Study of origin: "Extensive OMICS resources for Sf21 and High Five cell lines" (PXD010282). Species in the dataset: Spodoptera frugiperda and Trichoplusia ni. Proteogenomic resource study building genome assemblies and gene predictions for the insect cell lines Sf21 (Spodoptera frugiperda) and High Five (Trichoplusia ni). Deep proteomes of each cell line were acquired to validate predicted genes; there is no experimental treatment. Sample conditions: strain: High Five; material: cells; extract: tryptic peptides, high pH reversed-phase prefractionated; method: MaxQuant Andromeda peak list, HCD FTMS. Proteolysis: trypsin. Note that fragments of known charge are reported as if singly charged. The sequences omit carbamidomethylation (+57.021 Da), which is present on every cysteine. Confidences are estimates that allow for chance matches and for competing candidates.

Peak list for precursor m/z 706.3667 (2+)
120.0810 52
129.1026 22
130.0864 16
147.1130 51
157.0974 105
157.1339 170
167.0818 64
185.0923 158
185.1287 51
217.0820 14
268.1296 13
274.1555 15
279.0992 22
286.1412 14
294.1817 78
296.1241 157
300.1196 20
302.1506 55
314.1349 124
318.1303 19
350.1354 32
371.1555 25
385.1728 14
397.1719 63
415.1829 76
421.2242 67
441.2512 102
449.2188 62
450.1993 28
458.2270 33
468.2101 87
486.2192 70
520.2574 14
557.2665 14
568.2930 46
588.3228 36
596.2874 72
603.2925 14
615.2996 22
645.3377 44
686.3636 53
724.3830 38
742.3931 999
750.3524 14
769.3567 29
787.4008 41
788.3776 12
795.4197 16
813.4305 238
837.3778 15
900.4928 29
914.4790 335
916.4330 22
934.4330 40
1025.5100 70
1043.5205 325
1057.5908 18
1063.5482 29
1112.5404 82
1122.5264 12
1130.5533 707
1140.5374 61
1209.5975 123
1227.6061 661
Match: ALPSETAPGFFFK
Est. probability: 99%
Chemical formula: C69H98N14O18 | Monoisotopic mass: 1410.7184 Da | Precursor error: +0.4 ppm | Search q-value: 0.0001 | Observed mass: 1410.719 Da | Order taken from the database: A1-L2
Fragment matches: 147.1130: y1, 294.1817: y2, 441.2512: y3, 588.3228: y4, 645.3377: y5, 742.3931: y6, 813.4305: y7, 914.4790: y8, 1043.5205: y9, 1130.5533: y10, 1227.6061: y11, 185.1287: b2, 129.1026: y1-H2O, 130.0864: y1-NH3, 1025.5100: y9-H2O, 1112.5404: y10-H2O, 557.2665: y10-NH3^2, 1209.5975: y11-H2O, 157.1339: a2, 157.0974: int PS-CO, 167.0818: int PS-H2O, 185.0923: int PS, 217.0820: int SE, 296.1241: int PSE-H2O, 300.1196: int SET-H2O, 302.1506: int PGF, 314.1349: int PSE, 318.1303: int SET, 415.1829: int PSET, 449.2188: int PGFF, 486.2192: int PSETA, 596.2874: int PGFFF, 120.0810: imm F